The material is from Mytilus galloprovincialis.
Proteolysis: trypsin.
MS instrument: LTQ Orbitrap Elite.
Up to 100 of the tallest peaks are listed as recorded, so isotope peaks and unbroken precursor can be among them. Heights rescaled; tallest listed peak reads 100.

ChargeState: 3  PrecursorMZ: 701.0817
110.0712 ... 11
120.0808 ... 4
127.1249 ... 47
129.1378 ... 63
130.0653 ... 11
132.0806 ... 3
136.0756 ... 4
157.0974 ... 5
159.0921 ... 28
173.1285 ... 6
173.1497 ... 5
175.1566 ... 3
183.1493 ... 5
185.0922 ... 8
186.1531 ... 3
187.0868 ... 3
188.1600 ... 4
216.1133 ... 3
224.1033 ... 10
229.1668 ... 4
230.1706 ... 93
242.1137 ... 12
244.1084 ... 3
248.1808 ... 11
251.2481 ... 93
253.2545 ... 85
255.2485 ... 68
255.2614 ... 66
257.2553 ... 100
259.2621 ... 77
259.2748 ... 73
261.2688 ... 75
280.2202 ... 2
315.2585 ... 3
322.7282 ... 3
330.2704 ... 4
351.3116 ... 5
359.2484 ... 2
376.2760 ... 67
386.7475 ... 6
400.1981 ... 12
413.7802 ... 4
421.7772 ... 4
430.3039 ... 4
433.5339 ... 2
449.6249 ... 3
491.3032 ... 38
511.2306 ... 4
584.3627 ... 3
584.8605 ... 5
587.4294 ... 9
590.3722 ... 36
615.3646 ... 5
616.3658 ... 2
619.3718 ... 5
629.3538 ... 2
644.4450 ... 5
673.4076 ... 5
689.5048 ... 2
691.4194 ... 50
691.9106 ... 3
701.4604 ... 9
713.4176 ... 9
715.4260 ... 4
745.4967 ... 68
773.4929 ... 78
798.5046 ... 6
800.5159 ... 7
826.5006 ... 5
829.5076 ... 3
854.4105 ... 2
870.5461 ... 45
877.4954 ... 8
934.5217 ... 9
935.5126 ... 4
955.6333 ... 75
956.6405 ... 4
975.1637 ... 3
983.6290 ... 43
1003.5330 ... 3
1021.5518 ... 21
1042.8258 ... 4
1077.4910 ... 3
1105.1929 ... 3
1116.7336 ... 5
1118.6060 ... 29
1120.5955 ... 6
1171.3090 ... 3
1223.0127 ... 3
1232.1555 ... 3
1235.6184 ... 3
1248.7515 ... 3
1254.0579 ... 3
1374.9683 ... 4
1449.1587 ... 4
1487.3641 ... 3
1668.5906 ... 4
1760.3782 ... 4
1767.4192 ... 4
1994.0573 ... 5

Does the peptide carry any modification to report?
Yes, namely a TMT 6/10/11-plex tag on the N-terminus, a TMT 6/10/11-plex tag on K1 and a TMT 6/10/11-plex tag on K13.

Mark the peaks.
376.2760: y1 +K(+229.16)
491.3032: y2 +D
590.3722: y3 +V
691.4194: y4 +T
877.4954: y5 +W
934.5217: y6 +G
1021.5518: y7 +S
1118.6060: y8 +P
587.4294: b1 +(+229.16)-K(+229.16)
644.4450: b2 +G
322.7282: b2 2+
773.4929: b3 +E
870.5461: b4 +P
983.6290: b5 +L
584.3627: b7 2+ +PS
359.2484: y1-NH3
673.4076: y4-H2O
1003.5330: y7-H2O
745.4967: a3
955.6333: a5
224.1033: internal PSG-H2O
242.1137: internal PSG
159.0921: Imm-W
230.1706: whole tag
127.1249: reporter ion
129.1378: reporter ion
956.6405: a5 M+1

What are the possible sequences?
1. (+229.16)-K(+229.16)GEPLPSGWTVDK(+229.16) (confidence 99%)